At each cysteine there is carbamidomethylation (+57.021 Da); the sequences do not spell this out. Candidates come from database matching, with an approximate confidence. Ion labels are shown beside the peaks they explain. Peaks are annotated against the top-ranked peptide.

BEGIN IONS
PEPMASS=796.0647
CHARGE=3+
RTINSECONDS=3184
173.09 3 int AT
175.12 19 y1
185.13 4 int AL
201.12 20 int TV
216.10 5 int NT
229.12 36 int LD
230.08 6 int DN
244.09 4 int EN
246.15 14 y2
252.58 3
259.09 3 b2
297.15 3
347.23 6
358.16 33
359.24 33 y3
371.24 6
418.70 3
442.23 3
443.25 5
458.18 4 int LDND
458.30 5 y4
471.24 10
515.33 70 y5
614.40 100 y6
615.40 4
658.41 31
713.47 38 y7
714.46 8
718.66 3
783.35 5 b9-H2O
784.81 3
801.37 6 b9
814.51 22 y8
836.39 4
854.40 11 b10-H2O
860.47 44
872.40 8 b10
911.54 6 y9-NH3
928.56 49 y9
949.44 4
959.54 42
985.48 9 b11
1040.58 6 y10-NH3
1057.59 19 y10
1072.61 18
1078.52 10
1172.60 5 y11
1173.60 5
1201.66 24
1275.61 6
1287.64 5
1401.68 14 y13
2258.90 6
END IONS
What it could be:
#1 EEGKGGAATALDNDENTVVGVIAR (confidence 0.99)
Molecular formula: C98H164N30O39 | Theoretical neutral mass: 2385.1772 Da | Precursor error: -2.1 ppm | Backbone bonds with an ion: 15 of 23 | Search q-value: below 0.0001 | Protein's organism: Sordaria macrospora | Residues whose order the peaks leave open: G3-T9, D12-N13

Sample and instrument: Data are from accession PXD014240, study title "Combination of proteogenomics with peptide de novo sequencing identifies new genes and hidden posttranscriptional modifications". The material is from Sordaria macrospora. Peptides were generated by digestion with trypsin.